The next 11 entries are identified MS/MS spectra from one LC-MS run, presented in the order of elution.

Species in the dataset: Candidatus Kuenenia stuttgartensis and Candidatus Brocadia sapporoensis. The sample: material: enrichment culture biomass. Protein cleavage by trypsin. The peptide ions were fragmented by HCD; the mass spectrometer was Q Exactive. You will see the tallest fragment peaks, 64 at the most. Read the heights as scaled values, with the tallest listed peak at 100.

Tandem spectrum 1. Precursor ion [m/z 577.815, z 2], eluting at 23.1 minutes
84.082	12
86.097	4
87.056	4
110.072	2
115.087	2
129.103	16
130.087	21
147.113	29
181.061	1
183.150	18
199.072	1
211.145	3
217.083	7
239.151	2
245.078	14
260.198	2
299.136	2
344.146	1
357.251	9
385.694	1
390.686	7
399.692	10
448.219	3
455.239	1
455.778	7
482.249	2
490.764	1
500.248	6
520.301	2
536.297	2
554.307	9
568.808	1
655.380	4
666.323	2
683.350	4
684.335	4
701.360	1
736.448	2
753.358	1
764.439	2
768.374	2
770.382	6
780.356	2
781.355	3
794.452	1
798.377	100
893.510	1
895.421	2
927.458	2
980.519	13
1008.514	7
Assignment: DEVRPSNPIK
Confidence in the match: 99%
Other possibilities: n/a
PTMs: none; Theoretical neutral mass: 1153.6091 Da; Bond coverage: 8 of 9; Neutral mass: 1153.615 Da
Explained peaks: 84.08 imm K-NH3, 86.10 imm L/I, 87.06 imm N, 129.10 y1-H2O, 130.09 y1-NH3, 147.11 y1, 183.15 internal-PI-CO, 211.15 internal-PI, 217.08 a2, 245.08 b2, 260.20 y2, 299.14 internal-PSN, 344.15 b3, 357.25 y3, 390.69 b7-H2O²⁺, 399.69 b7²⁺, 448.22 b8²⁺, 455.24 internal-RPSN, 455.78 y8²⁺, 500.25 b4, 520.30 y9²⁺, 568.81 p-H2O²⁺, 655.38 y6, 666.32 b6-H2O, 684.34 b6, 770.38 a7, 781.36 b7-NH3, 794.45 y7-NH3, 798.38 b7, 895.42 b8, 980.52 a9, 1008.51 b9

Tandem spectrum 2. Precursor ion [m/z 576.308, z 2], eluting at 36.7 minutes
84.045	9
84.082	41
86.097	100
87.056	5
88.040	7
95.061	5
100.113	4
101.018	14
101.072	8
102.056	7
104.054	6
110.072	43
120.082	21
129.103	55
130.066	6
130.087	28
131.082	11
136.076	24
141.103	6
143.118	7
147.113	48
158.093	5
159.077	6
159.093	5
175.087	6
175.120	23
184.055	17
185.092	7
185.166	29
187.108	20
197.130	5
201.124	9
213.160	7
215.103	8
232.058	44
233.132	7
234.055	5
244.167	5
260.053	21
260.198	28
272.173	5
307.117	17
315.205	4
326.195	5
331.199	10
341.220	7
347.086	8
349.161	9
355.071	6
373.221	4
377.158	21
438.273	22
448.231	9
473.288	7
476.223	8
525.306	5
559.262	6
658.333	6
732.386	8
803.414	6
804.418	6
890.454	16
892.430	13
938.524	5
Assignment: [-17.0265]-QGAHVTVTDIK
Confidence in the match: 90%
Other possibilities: n/a
PTMs: cyclisation to pyroglutamate on the N-terminus; Theoretical neutral mass: 1150.5982 Da; Bond coverage: 4 of 10; Neutral mass: 1150.601 Da
Explained peaks: 84.05 a1, 84.08 imm K-NH3, 86.10 imm L/I, 88.04 imm D, 101.07 imm Q, 110.07 imm H, 129.10 y1-H2O, 130.09 y1-NH3, 147.11 y1, 260.20 y2, 349.16 a4, 377.16 b4, 448.23 a5, 476.22 b5, 559.26 b6-H2O, 658.33 b7-H2O

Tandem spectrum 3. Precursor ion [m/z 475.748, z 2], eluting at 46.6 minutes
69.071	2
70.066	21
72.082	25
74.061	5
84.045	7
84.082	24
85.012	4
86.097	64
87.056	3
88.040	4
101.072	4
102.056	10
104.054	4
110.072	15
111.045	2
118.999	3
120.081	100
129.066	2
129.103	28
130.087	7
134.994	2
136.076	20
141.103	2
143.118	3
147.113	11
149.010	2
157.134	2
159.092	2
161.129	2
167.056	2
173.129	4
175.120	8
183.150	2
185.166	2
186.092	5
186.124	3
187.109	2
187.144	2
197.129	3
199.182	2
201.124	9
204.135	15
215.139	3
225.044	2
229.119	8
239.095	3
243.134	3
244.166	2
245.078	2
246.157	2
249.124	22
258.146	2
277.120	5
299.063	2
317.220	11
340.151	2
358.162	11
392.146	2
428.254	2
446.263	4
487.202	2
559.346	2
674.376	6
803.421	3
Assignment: FEDIEIGK
Confidence in the match: 99%
Other possibilities: n/a
PTMs: none; Theoretical neutral mass: 949.4757 Da; Bond coverage: 7 of 7; Neutral mass: 949.481 Da
Explained peaks: 84.05 imm E-H2O, 84.08 imm K-NH3, 86.10 imm L/I, 88.04 imm D, 102.06 imm E, 120.08 imm F, 129.10 y1-H2O, 130.09 y1-NH3, 147.11 y1, 186.12 y2-H2O, 187.11 y2-NH3, 201.12 internal-DI-CO, 204.14 y2, 215.14 internal-IE-CO, 229.12 internal-DI, 243.13 internal-IE, 245.08 internal-ED, 249.12 a2, 277.12 b2, 317.22 y3, 340.15 internal-EDI-H2O, 358.16 internal-EDI, 392.15 b3, 428.25 y4-H2O, 446.26 y4, 487.20 internal-EDIE, 559.35 y5, 674.38 y6, 803.42 y7

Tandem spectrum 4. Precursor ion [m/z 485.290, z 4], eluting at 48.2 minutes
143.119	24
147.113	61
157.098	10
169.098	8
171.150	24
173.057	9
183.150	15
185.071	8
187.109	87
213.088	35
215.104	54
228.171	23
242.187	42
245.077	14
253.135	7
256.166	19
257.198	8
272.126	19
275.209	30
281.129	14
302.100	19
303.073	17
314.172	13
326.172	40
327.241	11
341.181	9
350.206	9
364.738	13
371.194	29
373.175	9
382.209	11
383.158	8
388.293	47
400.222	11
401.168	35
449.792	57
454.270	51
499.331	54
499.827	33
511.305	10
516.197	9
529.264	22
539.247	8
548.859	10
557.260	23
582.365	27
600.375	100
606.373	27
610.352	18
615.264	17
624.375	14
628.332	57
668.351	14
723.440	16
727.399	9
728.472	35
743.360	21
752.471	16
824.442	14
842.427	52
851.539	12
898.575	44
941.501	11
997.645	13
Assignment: VKVGDEVDVVGIKPDIKK
Confidence in the match: 99%
Other possibilities: n/a
PTMs: none; Theoretical neutral mass: 1937.1197 Da; Bond coverage: 12 of 17; Neutral mass: 1937.131 Da
Explained peaks: 147.11 y1, 157.10 internal-VG, 173.06 internal-GD, 187.11 internal-VD-CO, 213.09 internal-PD, 215.10 internal-VD, 228.17 b2, 242.19 internal-IK, 245.08 internal-DE, 256.17 internal-VVG, 257.20 y2-H2O, 272.13 internal-VGD, 275.21 y2, 302.10 internal-GDE, 314.17 internal-VDV, 326.17 internal-PDI, 327.24 b3, 341.18 internal-KPD, 364.74 y6²⁺, 371.19 internal-DVVG, 388.29 y3, 400.22 internal-KVGD, 401.17 internal-VGDE, 449.79 y8²⁺, 454.27 internal-IKPD, 548.86 y10²⁺, 582.37 y5-H2O, 600.38 y5, 606.37 y11²⁺, 628.33 b6, 727.40 b7, 728.47 y6, 842.43 b8, 898.58 y8, 941.50 b9, 997.65 y9

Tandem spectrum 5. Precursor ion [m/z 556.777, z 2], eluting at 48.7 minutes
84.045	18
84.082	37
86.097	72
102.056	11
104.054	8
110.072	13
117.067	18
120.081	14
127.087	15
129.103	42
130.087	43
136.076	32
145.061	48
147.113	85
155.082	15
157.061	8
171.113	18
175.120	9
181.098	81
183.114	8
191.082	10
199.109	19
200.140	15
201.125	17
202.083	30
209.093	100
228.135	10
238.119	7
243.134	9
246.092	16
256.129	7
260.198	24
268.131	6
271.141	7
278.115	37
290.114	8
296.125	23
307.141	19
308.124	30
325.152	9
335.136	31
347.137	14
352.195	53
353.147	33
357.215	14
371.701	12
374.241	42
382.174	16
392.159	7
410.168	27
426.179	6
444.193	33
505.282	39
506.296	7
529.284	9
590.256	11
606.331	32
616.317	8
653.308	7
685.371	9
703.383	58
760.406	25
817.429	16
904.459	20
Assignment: [-17.0265]-QPSGGPTMNIK
Confidence in the match: 99%
Other possibilities: n/a
PTMs: cyclisation to pyroglutamate on the N-terminus; Theoretical neutral mass: 1111.5332 Da; Bond coverage: 9 of 10; Neutral mass: 1111.539 Da
Explained peaks: 84.05 a1, 84.08 imm K-NH3, 86.10 imm L/I, 104.05 imm M, 117.07 internal-SG-CO, 127.09 internal-GP-CO, 129.10 y1-H2O, 130.09 y1-NH3, 145.06 internal-SG, 147.11 y1, 155.08 internal-GP, 171.11 internal-PT-CO, 181.10 a2, 191.08 b2-H2O, 199.11 internal-PT, 200.14 internal-NI-CO, 202.08 internal-SGG, 209.09 b2, 228.14 internal-NI, 238.12 internal-GPT-H2O, 246.09 internal-MN, 256.13 internal-GPT, 260.20 y2, 268.13 a3, 278.12 b3-H2O, 296.13 b3, 325.15 a4, 335.14 b4-H2O, 347.14 internal-TMN, 352.20 y6²⁺, 353.15 b4, 357.22 y3-NH3, 371.70 y7-H2O²⁺, 374.24 y3, 382.17 a5, 392.16 b5-H2O, 410.17 b5, 444.19 internal-PTMN, 505.28 y4, 590.26 b7-H2O, 606.33 y5, 685.37 y6-H2O, 703.38 y6, 760.41 y7, 817.43 y8, 904.46 y9

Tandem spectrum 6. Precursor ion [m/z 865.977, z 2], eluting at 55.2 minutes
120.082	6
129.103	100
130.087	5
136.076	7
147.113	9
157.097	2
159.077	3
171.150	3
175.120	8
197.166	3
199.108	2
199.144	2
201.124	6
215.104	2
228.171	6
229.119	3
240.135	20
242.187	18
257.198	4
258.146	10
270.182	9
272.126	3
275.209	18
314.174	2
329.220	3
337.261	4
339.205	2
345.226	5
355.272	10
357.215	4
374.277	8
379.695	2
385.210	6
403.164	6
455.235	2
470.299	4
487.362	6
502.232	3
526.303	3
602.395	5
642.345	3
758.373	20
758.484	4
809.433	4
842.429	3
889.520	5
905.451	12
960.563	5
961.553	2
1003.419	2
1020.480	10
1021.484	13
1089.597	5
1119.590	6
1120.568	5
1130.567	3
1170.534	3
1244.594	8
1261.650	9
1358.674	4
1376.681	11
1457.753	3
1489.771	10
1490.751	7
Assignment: LKLDGDEAMGVDIVKK
Confidence in the match: 99%
Other possibilities: n/a
PTMs: none; Theoretical neutral mass: 1729.9284 Da; Bond coverage: 13 of 15; Neutral mass: 1729.939 Da
Explained peaks: 129.10 y1-H2O, 130.09 y1-NH3, 147.11 y1, 242.19 b2, 257.20 y2-H2O, 272.13 internal-GVD, 275.21 y2, 337.26 b3-H2O, 355.27 b3, 357.22 internal-KLD, 374.28 y3, 385.21 internal-GVDI, 403.16 internal-MGVD, 470.30 b4, 487.36 y4, 602.40 y5, 642.35 b6, 758.48 y7, 809.43 y15²⁺, 842.43 b8, 889.52 y8, 960.56 y9, 1089.60 y10, 1244.59 b12, 1261.65 y12, 1358.67 y13-H2O, 1376.68 y13, 1489.77 y14

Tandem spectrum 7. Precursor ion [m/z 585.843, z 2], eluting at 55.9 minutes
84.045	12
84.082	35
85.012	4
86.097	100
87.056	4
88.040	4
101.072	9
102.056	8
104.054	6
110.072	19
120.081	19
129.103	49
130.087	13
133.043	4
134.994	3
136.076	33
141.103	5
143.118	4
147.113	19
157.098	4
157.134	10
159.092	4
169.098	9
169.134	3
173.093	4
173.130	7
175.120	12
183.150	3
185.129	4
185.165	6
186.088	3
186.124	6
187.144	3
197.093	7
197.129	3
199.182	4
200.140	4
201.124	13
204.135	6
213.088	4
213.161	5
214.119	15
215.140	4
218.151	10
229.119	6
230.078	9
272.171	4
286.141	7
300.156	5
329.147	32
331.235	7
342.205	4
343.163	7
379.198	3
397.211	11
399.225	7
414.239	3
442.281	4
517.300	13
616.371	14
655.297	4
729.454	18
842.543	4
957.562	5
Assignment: VNDIIVGEIAK
Confidence in the match: 99%
Other possibilities: n/a
PTMs: none; Theoretical neutral mass: 1169.6656 Da; Bond coverage: 8 of 10; Neutral mass: 1169.671 Da
Explained peaks: 84.05 imm E-H2O, 84.08 imm K-NH3, 86.10 imm L/I, 87.06 imm N, 88.04 imm D, 102.06 imm E, 129.10 y1-H2O, 130.09 y1-NH3, 147.11 y1, 157.10 internal-VG, 157.13 internal-IA-CO, 185.13 internal-IA, 185.17 internal-IV-CO, 186.12 a2, 197.09 b2-NH3, 200.14 y2-H2O, 201.12 y2-NH3, 213.16 internal-IV, 214.12 b2, 218.15 y2, 229.12 internal-DI, 230.08 internal-ND, 286.14 internal-VGE, 300.16 internal-GEI, 329.15 b3, 331.24 y3, 342.21 internal-DII, 343.16 internal-NDI, 399.23 internal-IVGE, 517.30 y5, 616.37 y6, 729.45 y7, 842.54 y8, 957.56 y9

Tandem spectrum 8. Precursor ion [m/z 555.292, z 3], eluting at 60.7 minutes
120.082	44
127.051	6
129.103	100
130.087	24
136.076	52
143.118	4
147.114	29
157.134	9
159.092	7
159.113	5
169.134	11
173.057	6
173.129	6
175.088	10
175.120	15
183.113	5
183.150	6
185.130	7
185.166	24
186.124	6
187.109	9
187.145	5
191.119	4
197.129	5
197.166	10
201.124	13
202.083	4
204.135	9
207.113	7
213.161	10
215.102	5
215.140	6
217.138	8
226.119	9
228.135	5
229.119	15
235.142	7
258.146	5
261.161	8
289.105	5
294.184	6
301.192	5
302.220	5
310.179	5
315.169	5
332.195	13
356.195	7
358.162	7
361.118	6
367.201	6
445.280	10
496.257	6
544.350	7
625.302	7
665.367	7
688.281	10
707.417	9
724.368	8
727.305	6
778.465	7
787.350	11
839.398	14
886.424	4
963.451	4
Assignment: KGEDEEVVLNQLYK
Confidence in the match: 99%
Other possibilities: n/a
PTMs: none; Theoretical neutral mass: 1662.8465 Da; Bond coverage: 8 of 13; Neutral mass: 1662.854 Da
Explained peaks: 129.10 y1-H2O, 130.09 y1-NH3, 136.08 imm Y, 147.11 y1, 186.12 b2, 310.18 y2, 315.17 b3, 356.20 internal-LNQ, 358.16 internal-EEV, 665.37 y5, 688.28 b6, 787.35 b7, 886.42 b8
Probable co-eluting peptide: KIVEELDKYVIGQK (3+, m/z 554.66): 332.20 y3, 445.28 y4, 544.35 y5, 707.42 y6

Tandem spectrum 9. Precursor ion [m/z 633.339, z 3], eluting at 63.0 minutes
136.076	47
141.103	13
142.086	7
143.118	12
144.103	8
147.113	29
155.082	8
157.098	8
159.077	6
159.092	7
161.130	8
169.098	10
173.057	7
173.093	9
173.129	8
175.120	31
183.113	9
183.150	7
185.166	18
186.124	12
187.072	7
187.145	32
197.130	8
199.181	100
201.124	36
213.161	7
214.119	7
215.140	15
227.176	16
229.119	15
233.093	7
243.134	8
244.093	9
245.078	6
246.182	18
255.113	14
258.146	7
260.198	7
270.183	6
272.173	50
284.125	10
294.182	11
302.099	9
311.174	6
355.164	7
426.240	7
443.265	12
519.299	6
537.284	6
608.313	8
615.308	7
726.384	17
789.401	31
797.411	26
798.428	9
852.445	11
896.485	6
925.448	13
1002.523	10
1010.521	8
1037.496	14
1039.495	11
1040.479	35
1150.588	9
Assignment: KISNPADAVNVGDELEVK
Confidence in the match: 90%
Other possibilities: n/a
PTMs: none; Theoretical neutral mass: 1896.9793 Da; Bond coverage: 8 of 17; Neutral mass: 1896.995 Da
Explained peaks: 147.11 y1, 246.18 y2, 426.24 b4-NH3, 443.27 b4, 726.38 b7, 789.40 y7, 797.41 b8, 896.49 b9, 1002.52 y9, 1010.52 b10

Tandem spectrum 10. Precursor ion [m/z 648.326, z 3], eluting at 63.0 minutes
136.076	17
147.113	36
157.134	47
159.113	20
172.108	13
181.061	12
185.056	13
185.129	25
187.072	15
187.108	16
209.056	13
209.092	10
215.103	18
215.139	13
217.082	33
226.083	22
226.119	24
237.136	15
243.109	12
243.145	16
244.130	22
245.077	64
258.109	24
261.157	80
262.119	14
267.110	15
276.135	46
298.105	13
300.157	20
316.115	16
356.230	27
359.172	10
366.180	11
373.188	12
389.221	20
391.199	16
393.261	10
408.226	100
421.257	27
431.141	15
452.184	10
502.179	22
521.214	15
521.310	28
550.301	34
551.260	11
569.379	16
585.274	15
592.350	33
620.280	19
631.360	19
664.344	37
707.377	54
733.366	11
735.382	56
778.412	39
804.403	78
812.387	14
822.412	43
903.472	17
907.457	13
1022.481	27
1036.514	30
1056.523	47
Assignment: AIVHENASVDEADAIFNK
Confidence in the match: 99%
Other possibilities: n/a
PTMs: none; Theoretical neutral mass: 1941.9432 Da; Bond coverage: 15 of 17; Neutral mass: 1941.956 Da
Explained peaks: 147.11 y1, 157.13 a2, 159.11 internal-SV-CO, 185.13 b2, 187.07 internal-AD, 187.11 internal-SV, 215.10 internal-VD, 217.08 internal-DE-CO, 237.14 internal-VH, 243.15 y2-H2O, 244.13 y2-NH3, 245.08 internal-DE, 258.11 internal-ADA, 261.16 y2, 262.12 internal-FN, 267.11 internal-HE, 298.11 internal-DEA-H2O, 300.16 internal-DAI, 316.12 internal-DEA, 366.18 internal-VHE, 391.20 y3-NH3, 393.26 a4, 408.23 y3, 421.26 b4, 431.14 internal-DEAD, 521.31 y4, 550.30 b5, 592.35 y5, 664.34 b6, 707.38 y6, 735.38 b7, 778.41 y7, 804.40 b8-H2O, 822.41 b8, 903.47 b9-H2O, 907.46 y8, 1022.48 y9, 1036.51 b10

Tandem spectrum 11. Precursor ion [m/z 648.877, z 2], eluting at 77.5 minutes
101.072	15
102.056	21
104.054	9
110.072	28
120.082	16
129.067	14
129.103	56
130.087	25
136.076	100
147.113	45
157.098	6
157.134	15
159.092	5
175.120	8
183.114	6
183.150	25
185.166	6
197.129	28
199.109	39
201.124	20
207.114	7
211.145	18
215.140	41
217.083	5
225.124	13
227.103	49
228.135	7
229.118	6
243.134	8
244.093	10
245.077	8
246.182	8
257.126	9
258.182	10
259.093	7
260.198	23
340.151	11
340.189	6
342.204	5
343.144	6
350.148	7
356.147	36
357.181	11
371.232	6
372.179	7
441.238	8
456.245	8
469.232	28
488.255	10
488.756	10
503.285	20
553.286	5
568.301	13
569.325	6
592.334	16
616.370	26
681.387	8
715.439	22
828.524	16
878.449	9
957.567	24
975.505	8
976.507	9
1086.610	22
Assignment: LPEELVINELK
Confidence in the match: 99%
Other possibilities: n/a
PTMs: none; Theoretical neutral mass: 1295.7337 Da; Bond coverage: 9 of 10; Neutral mass: 1295.739 Da
Explained peaks: 102.06 imm E, 129.10 y1-H2O, 130.09 y1-NH3, 147.11 y1, 183.15 a2, 211.15 b2, 260.20 y2, 340.19 b3, 342.20 internal-ELV, 356.15 internal-PEE, 357.18 internal-INE, 371.23 y3-H2O, 372.18 internal-EEL, 441.24 a4, 456.25 internal-VINE, 469.23 b4, 503.29 y4, 568.30 internal-PEELV, 592.33 y10²⁺, 616.37 y5, 681.39 b6, 715.44 y6, 828.52 y7, 957.57 y8, 1086.61 y9